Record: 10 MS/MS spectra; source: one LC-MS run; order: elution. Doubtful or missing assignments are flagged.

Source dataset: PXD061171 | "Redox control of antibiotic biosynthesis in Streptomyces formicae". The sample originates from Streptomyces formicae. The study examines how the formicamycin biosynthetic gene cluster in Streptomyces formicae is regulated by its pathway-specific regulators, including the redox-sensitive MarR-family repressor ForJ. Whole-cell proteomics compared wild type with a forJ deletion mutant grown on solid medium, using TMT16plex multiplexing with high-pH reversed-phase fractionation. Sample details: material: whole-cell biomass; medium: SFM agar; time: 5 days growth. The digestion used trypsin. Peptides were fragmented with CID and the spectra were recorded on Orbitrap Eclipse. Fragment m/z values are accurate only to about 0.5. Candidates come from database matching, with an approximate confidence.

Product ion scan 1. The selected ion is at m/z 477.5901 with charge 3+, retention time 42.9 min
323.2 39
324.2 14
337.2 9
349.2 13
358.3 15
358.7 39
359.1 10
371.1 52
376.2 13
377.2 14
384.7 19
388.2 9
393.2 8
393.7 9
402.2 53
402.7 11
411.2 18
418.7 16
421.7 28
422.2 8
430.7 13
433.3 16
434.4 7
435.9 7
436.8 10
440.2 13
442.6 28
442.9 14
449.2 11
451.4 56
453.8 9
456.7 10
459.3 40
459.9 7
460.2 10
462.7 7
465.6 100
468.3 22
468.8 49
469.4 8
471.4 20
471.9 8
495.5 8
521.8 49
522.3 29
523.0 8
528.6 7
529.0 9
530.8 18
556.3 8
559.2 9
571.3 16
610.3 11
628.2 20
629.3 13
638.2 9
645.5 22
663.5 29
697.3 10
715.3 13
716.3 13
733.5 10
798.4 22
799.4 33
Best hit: (tmtpro)-ATPAASGSLGAHS
How sure: 0.99
PTMs: a TMTpro tag on the N-terminus
Molecular formula: C54[13C]7H100N16[15N]2O21
Precursor mass error: -0.1 ppm
Intensity explained: 31%
Bonds covered: 7 of 12
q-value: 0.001
Labelled peaks: y4 (371.1); y6 (571.3); y7 (628.2); y8 (715.3); y8++ (358.3); y12++ (528.6); b1 (376.2); b4 (645.5); b5 (716.3); b6++ (402.2); b7++ (430.7); b9++ (530.8); b12++ (663.5); b2-H2O (459.3); b3-H2O (556.3); b9-H2O++ (521.8)

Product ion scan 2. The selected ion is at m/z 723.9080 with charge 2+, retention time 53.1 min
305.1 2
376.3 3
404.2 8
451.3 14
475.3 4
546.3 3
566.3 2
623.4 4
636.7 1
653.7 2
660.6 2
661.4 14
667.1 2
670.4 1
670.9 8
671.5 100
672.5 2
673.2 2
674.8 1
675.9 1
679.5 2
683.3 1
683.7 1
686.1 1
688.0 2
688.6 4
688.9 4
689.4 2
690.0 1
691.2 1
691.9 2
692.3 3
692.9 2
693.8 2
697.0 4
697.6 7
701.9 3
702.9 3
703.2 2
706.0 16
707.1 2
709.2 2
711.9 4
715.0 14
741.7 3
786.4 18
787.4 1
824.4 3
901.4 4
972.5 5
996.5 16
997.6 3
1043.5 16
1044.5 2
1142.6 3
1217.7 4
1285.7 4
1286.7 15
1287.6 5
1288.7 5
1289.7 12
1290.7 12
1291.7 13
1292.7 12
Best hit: (tmtpro)-VAADYGDK(tmtpro)
How sure: 0.99
PTMs: a TMTpro tag on the N-terminus and a TMTpro tag on K8
Molecular formula: C52[13C]14H105N11[15N]4O20
Precursor mass error: +0.2 ppm
Intensity explained: 32%
Bonds covered: 7 of 7
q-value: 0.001
Labelled peaks: y1 (451.3); y2 (566.3); y3 (623.4); y4 (786.4); y5 (901.4); y6 (972.5); y7 (1043.5); b1 (404.2); b2 (475.3); b3 (546.3); b4 (661.4); b5 (824.4); b7 (996.5); a1 (376.3); precursor-H2O++ (715.0); y4 13C (787.4); b7 13C (997.6); y7 13C (1044.5)

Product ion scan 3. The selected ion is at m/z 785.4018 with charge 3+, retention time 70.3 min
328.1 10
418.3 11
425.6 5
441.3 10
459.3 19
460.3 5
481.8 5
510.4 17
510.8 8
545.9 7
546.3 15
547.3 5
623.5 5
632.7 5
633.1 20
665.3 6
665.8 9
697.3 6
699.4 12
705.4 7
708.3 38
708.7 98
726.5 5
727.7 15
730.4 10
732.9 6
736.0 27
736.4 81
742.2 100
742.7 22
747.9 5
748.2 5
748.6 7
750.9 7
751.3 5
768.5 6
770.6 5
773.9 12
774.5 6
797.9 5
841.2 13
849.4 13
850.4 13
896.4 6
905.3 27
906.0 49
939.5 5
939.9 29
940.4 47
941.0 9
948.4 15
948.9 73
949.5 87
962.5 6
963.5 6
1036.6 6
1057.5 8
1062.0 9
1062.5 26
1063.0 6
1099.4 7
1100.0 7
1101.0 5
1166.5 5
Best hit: (tmtpro)-IPYGGGIGAVEHHSESPETL
How sure: 0.60
Labelled peaks: y4 (459.3); y5 (546.3); y9 (1036.6); y11++ (633.1); b1 (418.3); b6 (849.4); b7 (962.5); b15++ (905.3); b16++ (948.9); b18+++ (708.3); y4-H2O (441.3); b5-H2O (774.5); y4 13C (460.3); y5 13C (547.3)

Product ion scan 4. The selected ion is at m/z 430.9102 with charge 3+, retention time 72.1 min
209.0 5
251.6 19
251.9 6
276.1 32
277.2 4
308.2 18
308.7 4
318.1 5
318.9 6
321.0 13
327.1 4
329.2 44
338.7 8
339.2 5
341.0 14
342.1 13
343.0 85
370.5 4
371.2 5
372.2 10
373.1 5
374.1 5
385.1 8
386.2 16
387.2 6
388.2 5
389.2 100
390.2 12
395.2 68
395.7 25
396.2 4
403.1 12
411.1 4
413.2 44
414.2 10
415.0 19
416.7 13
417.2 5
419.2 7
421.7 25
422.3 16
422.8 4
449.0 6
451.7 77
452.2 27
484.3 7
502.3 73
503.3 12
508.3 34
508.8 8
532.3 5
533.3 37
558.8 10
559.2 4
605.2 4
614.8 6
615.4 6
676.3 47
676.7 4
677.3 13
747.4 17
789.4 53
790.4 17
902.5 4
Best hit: RADFDALLLTR
How sure: 0.99
PTMs: none
Molecular formula: C57H95N17O17
Precursor mass error: -0.3 ppm
Intensity explained: 54%
Bonds covered: 6 of 10
Labelled peaks: y2 (276.1); y3 (389.2); y4 (502.3); y4++ (251.6); y5 (615.4); y5++ (308.2); y9++ (532.3); b5 (605.2); b6 (676.3); b6++ (338.7); b7 (789.4); b7++ (395.2); b8 (902.5); b8++ (451.7); b9++ (508.3); y3-H2O (371.2); y3-NH3 (372.2); y4-H2O (484.3); b7-H2O++ (386.2); b10++ or y10-H2O++ (558.8); y3 13C (390.2); y4 13C (503.3); b7 13C (790.4)

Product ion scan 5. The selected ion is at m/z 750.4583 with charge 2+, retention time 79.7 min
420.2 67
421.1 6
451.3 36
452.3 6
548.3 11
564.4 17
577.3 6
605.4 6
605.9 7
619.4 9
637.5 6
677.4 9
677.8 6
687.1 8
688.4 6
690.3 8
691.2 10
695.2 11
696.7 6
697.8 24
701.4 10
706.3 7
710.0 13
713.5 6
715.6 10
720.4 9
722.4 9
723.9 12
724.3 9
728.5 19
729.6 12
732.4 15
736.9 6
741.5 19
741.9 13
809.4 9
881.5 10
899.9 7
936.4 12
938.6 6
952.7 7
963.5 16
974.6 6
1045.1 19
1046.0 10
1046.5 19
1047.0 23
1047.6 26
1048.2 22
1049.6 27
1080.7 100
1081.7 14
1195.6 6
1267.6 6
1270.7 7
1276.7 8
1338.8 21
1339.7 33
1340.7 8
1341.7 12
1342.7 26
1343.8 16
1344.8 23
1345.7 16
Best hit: (tmtpro)-N(deam)GAAGFLLK(tmtpro)
How sure: 0.99
PTMs: a TMTpro tag on the N-terminus, deamidation on N1 and a TMTpro tag on K9
Molecular formula: C57[13C]14H116N12[15N]4O18
Precursor mass error: +1.1 ppm
Intensity explained: 37%
Bonds covered: 6 of 8
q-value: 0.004
Labelled peaks: y1 (451.3); y2 (564.4); y3 (677.4); y5 (881.5); y6 (952.7); y8 (1080.7); b1 (420.2); b3 (548.3); b4 (619.4); b7 (936.4); b8 (1049.6); precursor-H2O++ (741.5); b1 13C (421.1); y1 13C (452.3); y8 13C (1081.7)

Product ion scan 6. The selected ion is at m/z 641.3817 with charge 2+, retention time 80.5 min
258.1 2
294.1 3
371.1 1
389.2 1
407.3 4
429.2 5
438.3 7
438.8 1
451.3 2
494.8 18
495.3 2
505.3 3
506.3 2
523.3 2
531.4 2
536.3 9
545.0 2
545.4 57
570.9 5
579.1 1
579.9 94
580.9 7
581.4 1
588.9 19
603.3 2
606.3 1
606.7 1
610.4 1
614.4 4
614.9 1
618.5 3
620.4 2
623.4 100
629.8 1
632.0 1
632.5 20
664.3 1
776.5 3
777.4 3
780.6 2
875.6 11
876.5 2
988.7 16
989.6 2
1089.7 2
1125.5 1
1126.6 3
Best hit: (tmtpro)-TVIGTVLTSS
How sure: 0.99
PTMs: a TMTpro tag on the N-terminus
Molecular formula: C50[13C]7H101N11[15N]2O19
Precursor mass error: -1.9 ppm
Intensity explained: 16%
Bonds covered: 6 of 9
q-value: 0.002
Labelled peaks: y3 (294.1); y4 (407.3); y8 (777.4); b2 (505.3); b3 (618.5); b5 (776.5); b6 (875.6); b7 (988.7); b8 (1089.7); precursor-H2O++ (632.5); b7 13C (989.6)

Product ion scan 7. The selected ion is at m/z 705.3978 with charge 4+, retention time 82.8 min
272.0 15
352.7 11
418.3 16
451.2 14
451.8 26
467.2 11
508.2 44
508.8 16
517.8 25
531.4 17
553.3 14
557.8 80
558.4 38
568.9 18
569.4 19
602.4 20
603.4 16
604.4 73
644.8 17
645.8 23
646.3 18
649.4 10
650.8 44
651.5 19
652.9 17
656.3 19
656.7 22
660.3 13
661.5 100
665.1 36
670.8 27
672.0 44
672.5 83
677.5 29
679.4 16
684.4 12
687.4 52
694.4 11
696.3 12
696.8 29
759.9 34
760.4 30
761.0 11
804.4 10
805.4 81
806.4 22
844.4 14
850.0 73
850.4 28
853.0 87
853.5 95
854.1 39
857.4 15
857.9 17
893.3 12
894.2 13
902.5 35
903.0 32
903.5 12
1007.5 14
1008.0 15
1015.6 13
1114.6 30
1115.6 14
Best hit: (tmtpro)-TVN(deam)GQPLVWLDNAATTQK(tmtpro)PR
How sure: 0.90
PTMs: a TMTpro tag on the N-terminus, deamidation on N3 and a TMTpro tag on K18
Molecular formula: C113[13C]14H206N30[15N]4O37
Precursor mass error: -0.5 ppm
Intensity explained: 27%
Bonds covered: 9 of 19
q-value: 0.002
Labelled peaks: y2 (272.0); y6++ (517.8); y7++ (553.3); y9++ (645.8); y11++ (759.9); y12++ (853.0); y15++ (1008.0); b4 (677.5); b5 (805.4); b7 (1015.6); b8 (1114.6); b13++ (857.9); b4-NH3 (660.3); a4 (649.4); b3-H2O or y13+++ (602.4); b6 or y13++ (902.5); b5 13C (806.4); b8 13C (1115.6)

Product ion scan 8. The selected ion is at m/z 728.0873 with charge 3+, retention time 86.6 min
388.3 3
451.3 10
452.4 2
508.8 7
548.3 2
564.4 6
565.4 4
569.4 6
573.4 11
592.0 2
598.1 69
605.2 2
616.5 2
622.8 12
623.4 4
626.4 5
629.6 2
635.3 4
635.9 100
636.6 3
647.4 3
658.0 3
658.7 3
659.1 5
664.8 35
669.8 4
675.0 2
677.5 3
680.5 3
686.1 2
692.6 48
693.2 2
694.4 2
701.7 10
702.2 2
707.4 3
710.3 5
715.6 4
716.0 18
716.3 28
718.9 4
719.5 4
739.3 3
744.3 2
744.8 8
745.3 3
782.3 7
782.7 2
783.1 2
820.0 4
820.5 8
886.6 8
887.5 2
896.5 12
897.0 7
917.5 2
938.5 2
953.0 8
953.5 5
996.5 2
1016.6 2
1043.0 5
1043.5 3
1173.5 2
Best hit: (tmtpro)-VAVDDIVEVDK(tmtpro)ISTA
How sure: 0.85
PTMs: a TMTpro tag on the N-terminus and a TMTpro tag on K11
Molecular formula: C84[13C]14H166N18[15N]4O32
Precursor mass error: +0.5 ppm
Intensity explained: 11%
Bonds covered: 7 of 14
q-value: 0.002
Labelled peaks: b6 (917.5); b7 (1016.6); b7++ (508.8); b8++ (573.4); b9++ (622.8); b10++ (680.5); b11++ (896.5); b12++ (953.0)

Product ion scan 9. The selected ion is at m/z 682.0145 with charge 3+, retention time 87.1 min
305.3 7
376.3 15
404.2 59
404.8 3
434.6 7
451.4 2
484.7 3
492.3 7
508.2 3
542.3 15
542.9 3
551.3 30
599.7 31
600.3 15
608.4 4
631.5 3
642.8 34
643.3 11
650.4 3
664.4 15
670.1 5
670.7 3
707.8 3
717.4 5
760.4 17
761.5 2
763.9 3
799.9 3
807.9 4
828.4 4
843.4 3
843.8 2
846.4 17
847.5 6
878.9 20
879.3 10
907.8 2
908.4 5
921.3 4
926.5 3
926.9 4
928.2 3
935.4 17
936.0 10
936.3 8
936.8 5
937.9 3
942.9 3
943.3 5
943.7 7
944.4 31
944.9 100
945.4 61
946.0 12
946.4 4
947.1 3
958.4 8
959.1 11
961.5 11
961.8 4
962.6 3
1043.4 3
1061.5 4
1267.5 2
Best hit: (tmtpro)-NVLEWDDESSLAALR plus a sodium ion in place of a proton (+21.982 Da), site not determined
How sure: 0.40
Labelled peaks: y7 (717.4); y8 (846.4); y9 (961.5); y11++ (642.8); y13++ (763.9); b3 (631.5); b4 (760.4); b6++ (542.3); b7++ (599.7); b8++ (664.4); b11++ (807.9); b12++ (843.4); b13++ (878.9); b14++ (935.4); b4 13C (761.5); y8 13C (847.5)

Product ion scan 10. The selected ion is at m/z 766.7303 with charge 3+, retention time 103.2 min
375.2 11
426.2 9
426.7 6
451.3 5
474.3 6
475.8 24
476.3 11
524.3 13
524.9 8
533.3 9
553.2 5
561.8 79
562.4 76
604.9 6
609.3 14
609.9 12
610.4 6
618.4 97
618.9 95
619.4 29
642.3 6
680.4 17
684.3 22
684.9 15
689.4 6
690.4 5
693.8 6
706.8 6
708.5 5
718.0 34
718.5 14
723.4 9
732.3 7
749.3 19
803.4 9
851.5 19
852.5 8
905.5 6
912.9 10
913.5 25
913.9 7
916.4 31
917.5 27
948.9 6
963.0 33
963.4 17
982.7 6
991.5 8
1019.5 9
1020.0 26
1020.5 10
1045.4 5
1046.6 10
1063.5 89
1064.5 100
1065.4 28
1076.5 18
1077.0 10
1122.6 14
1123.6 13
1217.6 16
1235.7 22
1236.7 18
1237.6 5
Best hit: (tmtpro)-FASLQVDGLPC(cam)FNAVGGLE
How sure: 0.90
PTMs: a TMTpro tag on the N-terminus and carbamidomethylation on C11
Molecular formula: C97[13C]7H161N23[15N]2O31S
Precursor mass error: +0.2 ppm
Intensity explained: 36%
Bonds covered: 8 of 18
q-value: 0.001
Labelled peaks: y4 (375.2); y5 (474.3); y10 (1063.5); b4 (723.4); b5 (851.5); b8 (1122.6); b8++ (561.8); b9 (1235.7); b9++ (618.4); b14++ (912.9); b15++ (963.0); b17++ (1020.0); b18++ (1076.5); y7-NH3 (642.3); y10-H2O (1045.4); b5 13C (852.5); b9 13C (1236.7)